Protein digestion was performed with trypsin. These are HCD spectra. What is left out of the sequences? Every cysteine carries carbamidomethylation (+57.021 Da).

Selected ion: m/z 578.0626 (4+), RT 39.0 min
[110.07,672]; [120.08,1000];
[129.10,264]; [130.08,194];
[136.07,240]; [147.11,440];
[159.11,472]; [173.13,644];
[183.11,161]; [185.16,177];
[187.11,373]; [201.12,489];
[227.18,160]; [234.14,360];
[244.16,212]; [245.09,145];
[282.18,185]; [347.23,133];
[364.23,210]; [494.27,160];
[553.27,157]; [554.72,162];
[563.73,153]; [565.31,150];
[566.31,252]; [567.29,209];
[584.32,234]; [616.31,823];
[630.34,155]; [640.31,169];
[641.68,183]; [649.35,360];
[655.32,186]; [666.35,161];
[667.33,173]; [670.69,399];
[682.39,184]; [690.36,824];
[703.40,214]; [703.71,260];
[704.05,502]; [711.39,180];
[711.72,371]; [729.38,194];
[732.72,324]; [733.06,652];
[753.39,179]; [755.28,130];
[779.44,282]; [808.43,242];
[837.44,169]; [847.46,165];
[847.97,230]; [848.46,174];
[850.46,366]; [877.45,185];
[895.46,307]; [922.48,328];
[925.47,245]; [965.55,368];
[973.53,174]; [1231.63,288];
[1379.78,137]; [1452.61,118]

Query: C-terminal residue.
Lysine, symbol K.

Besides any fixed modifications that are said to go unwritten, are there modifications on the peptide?
Yes, this peptide carries oxidation on M12.

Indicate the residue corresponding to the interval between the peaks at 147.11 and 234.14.
Observed 87.03, residue mass 87.03, matched to serine (S).

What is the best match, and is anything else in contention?
LSVSTQHILVPM(ox)HFNLELSK
Posterior probability: 99%
Close rivals: none

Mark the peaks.
Imm-H at 110.07, Imm-F at 120.08, y1-H2O at 129.10, y1-NH3 at 130.08, y1 at 147.11, int. SV-CO at 159.11, a2 at 173.13, b2-H2O at 183.11, int. SV at 187.11, b2 at 201.12, int. IL at 227.18, y2 at 234.14, int. PM(ox) at 245.09, b3-H2O at 282.18, y3 at 347.23, int. HIL at 364.23, y8 2+ at 494.27, y14 3+ at 565.31, y10 2+ at 616.31, y16 3+ at 641.68, y17 3+ at 670.69, y6 at 703.40, y18 3+ at 703.71, y18 3+ M+1 at 704.05, y19 3+ at 732.72, y19 3+ M+1 at 733.06, b7 at 753.39, y14 2+ at 847.46, y14 2+ M+1 at 847.97, b8-H2O at 848.46, y7 at 850.46, y10 at 1231.63

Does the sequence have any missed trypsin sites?
Missed sites: 0.

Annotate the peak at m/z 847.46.
m/z 847.46 is identified as y14 2+, representing the last 14 residues (HILVPMHFNLELSK), charge 2+.

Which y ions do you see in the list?
y1, y2, y3, y6, y7, y8, y10, y14, y16, y17, y18 and y19.